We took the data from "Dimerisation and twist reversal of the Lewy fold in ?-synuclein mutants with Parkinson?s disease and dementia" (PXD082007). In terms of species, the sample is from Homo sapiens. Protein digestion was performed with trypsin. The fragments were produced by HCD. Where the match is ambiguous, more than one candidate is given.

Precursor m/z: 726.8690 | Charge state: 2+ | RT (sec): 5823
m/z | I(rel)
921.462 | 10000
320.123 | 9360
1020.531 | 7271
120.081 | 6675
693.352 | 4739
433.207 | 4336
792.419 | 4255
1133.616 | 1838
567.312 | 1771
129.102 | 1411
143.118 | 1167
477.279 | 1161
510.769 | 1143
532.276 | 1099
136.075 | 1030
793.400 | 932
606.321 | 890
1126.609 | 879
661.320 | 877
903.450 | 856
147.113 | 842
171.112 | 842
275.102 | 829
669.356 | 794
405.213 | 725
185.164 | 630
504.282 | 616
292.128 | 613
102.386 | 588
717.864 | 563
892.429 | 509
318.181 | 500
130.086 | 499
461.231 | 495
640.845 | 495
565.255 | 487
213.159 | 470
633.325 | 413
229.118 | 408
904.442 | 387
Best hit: DGFLVEVSESSRK
Posterior probability: 99%
Alternatives: none found
Mods: none; Error: -1.5 ppm; Intensity explained: 90%; Bonds covered: 10 of 12; Protein match: Active breakpoint cluster region-related protein (ABR, Q12979); Species: Homo sapiens; Precursor neutral mass: 1451.723 Da; Residues whose order the peaks leave open: S10-R12
Peak identities: 147.113 y1, 477.279 y4, 606.321 y5, 693.352 y6, 792.419 y7, 921.462 y8, 461.231 y8 2+, 1020.531 y9, 510.769 y9 2+, 1133.616 y10, 567.312 y10 2+, 640.845 y11 2+, 669.356 y12 2+, 320.123 b3, 433.207 b4, 532.276 b5, 661.320 b6, 129.102 y1-H2O, 130.086 y1-NH3, 903.450 y8-H2O, 904.442 y8-NH3, 292.128 a3, 405.213 a4, 504.282 a5, 633.325 a6, 717.864 precursor-H2O 2+, 185.164 int. LV-CO, 213.159 int. LV, 229.118 int. VE, 318.181 int. GFL, 120.081 immonium F